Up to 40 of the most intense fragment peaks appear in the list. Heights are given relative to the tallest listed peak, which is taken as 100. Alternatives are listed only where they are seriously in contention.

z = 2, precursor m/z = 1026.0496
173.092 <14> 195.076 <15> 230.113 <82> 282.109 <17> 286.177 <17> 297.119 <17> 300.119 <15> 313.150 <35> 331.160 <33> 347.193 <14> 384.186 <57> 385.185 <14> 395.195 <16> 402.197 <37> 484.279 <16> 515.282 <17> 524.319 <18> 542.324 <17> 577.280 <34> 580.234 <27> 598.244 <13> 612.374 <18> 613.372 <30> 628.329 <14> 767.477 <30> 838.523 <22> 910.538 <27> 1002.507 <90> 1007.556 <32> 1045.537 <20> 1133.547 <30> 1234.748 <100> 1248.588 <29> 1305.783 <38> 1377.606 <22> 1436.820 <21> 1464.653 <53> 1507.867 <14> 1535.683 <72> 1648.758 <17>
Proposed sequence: QGQETAMAPSLVAPALNKPK (90%)
Modified residues: none
Molecular formula: C89H151N25O28S
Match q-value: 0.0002
Protein match: Microtubule-associated protein RP/EB family member 1 (MAPRE1, Q3ZBD9)
Organism: Bos taurus
Precursor neutral mass: 2050.085 Da
Order not fixed by the main ion series: Q1-T5, P9-V12, P14-K20
Interpreted peaks:
173.092 <14> [unknown] 195.076 <15> [unknown] 230.113 <82> [unknown] 282.109 <17> [unknown] 286.177 <17> [unknown] 297.119 <17> [b3-NH3] 300.119 <15> [unknown] 313.150 <35> [unknown] 331.160 <33> [unknown] 347.193 <14> [unknown] 384.186 <57> [unknown] 385.185 <14> [unknown] 395.195 <16> [unknown] 402.197 <37> [unknown] 484.279 <16> [unknown] 515.282 <17> [unknown] 524.319 <18> [int. PALNK] 542.324 <17> [unknown] 577.280 <34> [unknown] 580.234 <27> [unknown] 598.244 <13> [b6-NH3] 612.374 <18> [unknown] 613.372 <30> [unknown] 628.329 <14> [unknown] 767.477 <30> [y7] 838.523 <22> [y8] 910.538 <27> [unknown] 1002.507 <90> [unknown] 1007.556 <32> [unknown] 1045.537 <20> [unknown] 1133.547 <30> [unknown] 1234.748 <100> [y12] 1248.588 <29> [unknown] 1305.783 <38> [y13] 1377.606 <22> [unknown] 1436.820 <21> [y14] 1464.653 <53> [unknown] 1507.867 <14> [y15] 1535.683 <72> [unknown] 1648.758 <17> [unknown]

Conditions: The sample was taken from Bos taurus. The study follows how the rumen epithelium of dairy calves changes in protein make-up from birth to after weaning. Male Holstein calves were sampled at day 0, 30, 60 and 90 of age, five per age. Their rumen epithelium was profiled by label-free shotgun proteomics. The sample: strain: Holstein; material: rumen epithelium. Proteolytic enzyme: trypsin. MS instrument: Q Exactive HF | fragmentation: HCD.